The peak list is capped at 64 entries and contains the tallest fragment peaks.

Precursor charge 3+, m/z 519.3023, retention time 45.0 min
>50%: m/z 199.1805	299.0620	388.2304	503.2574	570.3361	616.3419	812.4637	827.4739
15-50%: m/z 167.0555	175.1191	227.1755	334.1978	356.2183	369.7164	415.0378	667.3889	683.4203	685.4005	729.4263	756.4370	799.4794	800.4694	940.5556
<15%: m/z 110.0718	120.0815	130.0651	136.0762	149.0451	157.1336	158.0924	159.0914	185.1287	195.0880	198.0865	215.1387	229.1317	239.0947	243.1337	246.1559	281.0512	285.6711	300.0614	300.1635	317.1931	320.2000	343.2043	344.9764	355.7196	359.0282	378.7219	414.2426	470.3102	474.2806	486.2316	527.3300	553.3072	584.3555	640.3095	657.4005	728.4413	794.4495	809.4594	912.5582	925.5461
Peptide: RVTLGGTAALLDAAAR
Chance of being right: 99%
Mods: none
Formula: C66H118N22O21
Measured neutral mass: 1554.885 Da
Stretches of unproven order: R1-L4
Annotated peaks: y1 175.1191 | y2 246.1559 | y3 317.1931 | y4 388.2304 | y5 503.2574 | y6 616.3419 | y7 729.4263 | y8 800.4694 | b4 470.3102 | b5 527.3300 | b6 584.3555 | b7 685.4005 | b7^2 343.2043 | b8 756.4370 | b8^2 378.7219 | b9 827.4739 | b9^2 414.2426 | b10 940.5556 | y1-17 158.0924 | y2-17 229.1317 | y3-17 300.1635 | y5-17 486.2316 | b7-18 667.3889 | b7-18^2 334.1978 | b8-18^2 369.7164 | b9-18 809.4594 | a7 657.4005 | a8 728.4413 | a9 799.4794 | a10 912.5582 | internal AL-28 157.1336 | internal AL 185.1287 | internal TL 215.1387
Likely also present: LLEIPQAVR (2+, m/z 519.82): b2 227.1755 | b3 356.2183 | y5 570.3361 | y6 683.4203 | y7 812.4637 | y8 925.5461

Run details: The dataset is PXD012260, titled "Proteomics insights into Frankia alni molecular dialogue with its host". Biological source: Frankia alni ACN14a. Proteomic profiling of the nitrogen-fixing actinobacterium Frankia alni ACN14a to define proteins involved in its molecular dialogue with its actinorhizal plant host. Digested with trypsin. Spectrometer: Q Exactive.